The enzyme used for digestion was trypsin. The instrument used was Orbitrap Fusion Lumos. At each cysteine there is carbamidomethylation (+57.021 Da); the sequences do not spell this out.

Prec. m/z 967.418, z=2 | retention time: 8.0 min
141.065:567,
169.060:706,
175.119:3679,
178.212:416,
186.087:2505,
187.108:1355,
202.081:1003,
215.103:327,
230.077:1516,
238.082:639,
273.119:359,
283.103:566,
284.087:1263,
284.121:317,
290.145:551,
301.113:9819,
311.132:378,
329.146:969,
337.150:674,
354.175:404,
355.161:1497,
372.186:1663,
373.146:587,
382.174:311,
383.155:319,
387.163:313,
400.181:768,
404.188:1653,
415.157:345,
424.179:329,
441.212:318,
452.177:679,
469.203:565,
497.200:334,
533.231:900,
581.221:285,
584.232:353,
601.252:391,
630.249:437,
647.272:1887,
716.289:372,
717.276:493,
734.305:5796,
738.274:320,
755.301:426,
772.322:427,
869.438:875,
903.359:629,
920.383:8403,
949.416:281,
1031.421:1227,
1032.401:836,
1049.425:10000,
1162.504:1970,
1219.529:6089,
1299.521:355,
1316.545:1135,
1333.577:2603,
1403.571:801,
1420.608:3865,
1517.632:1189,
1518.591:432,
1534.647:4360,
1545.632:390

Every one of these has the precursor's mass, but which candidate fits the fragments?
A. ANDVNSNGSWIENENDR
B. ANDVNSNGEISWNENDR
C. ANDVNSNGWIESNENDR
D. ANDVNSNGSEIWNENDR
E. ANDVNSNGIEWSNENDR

Candidate E, ANDVNSNGIEWSNENDR.

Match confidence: near certain
Fragment ions:
  169.060 b2-NH3
  175.119 y1
  186.087 b2
  187.108 DV-CO internal
  202.081 NS internal
  215.103 DV internal
  230.077 ND internal
  273.119 a3
  283.103 b3-H2O
  284.087 b3-NH3
  290.145 y2
  301.113 b3
  329.146 NDV internal
  372.186 a4
  373.146 NSNG internal
  382.174 b4-H2O
  383.155 b4-NH3
  387.163 y3-NH3
  400.181 b4
  404.188 y3
  497.200 b5-NH3
  533.231 y4
  584.232 b6-NH3
  601.252 b6
  630.249 y5-NH3
  647.272 y5
  716.289 y6-H2O
  717.276 y6-NH3
  734.305 y6
  755.301 b8-NH3
  772.322 b8
  903.359 y7-NH3
  920.383 y7
  1031.421 y8-H2O
  1032.401 y8-NH3
  1049.425 y8
  1162.504 y9
  1219.529 y10
  1316.545 y11-NH3
  1333.577 y11
  1403.571 y12-NH3
  1420.608 y12
  1517.632 y13-NH3
  1534.647 y13